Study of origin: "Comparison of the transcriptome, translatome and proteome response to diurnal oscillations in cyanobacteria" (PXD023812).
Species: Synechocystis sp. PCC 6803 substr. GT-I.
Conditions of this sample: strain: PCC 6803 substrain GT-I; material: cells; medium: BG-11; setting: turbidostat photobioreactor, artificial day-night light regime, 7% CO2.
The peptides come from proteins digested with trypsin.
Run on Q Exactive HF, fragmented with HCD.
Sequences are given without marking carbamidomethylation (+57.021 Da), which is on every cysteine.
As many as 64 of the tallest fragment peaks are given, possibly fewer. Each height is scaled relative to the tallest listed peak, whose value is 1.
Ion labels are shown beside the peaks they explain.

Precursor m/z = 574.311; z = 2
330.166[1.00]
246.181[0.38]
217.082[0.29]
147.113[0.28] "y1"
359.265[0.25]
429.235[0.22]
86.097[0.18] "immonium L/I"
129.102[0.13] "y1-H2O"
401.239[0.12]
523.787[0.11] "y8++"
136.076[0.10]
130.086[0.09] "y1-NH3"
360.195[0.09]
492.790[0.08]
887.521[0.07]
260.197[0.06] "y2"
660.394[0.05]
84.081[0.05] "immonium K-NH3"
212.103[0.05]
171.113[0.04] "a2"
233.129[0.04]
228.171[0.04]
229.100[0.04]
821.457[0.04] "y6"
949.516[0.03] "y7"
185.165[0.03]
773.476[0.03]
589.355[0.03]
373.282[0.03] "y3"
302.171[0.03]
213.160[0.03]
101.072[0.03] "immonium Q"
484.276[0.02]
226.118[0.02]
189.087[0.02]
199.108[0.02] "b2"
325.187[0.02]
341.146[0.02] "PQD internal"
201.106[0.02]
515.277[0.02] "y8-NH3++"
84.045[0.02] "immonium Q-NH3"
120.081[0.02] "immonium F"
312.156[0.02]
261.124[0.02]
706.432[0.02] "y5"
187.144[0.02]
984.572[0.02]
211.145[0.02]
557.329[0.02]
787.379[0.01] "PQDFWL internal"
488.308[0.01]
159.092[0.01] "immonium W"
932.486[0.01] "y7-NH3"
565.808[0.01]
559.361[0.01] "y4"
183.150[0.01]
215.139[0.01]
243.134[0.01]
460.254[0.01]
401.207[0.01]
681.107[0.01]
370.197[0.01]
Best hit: TPQDFWLLK [0.99]
Molecular formula: C56H82N12O14
Bonds covered: 8 of 8
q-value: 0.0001
From protein: Uncharacterized protein sll0925 (sll0925, P72873)
Position in protein: 151-159